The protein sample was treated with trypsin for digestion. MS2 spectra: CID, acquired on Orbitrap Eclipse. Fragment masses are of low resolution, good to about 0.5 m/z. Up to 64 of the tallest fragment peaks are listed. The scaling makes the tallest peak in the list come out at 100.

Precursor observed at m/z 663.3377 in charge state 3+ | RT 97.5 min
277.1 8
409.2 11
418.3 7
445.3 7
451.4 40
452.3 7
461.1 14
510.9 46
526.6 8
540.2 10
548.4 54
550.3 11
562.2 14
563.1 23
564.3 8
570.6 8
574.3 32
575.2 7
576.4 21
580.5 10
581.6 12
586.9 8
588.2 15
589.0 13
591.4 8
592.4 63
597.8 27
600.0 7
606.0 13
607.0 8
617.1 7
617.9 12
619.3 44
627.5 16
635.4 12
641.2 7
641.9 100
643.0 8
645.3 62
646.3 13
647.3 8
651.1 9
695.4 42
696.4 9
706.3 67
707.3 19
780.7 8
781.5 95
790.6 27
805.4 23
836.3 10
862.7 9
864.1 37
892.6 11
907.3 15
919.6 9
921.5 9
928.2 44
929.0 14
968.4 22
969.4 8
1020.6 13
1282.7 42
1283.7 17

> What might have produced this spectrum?
* (tmtpro)-DQFPEVYVPTVFEN, probability 99%

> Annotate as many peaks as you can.
409.2: y3
510.9: b6++
548.4: b2
592.4: b7++
641.9: b8++
695.4: b3
696.4: b3 isotope
706.3: y6
707.3: y6 isotope
781.5: b11-H2O++
790.6: b11++
805.4: y7
864.1: b12++
919.6: b13-H2O++
921.5: b5
968.4: y8
969.4: y8 isotope
1020.6: b6
1282.7: b8
1283.7: b8 isotope

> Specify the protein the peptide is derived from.
Transforming protein RhoA (RHOA, P61586), residues 28 to 41 (not unique: other genes encoding it, 1).

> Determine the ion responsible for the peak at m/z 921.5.
The m/z 921.5 peak is b5, meaning the first 5 residues (DQFPE), charge 1+.

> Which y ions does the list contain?
y3, y6, y7 and y8.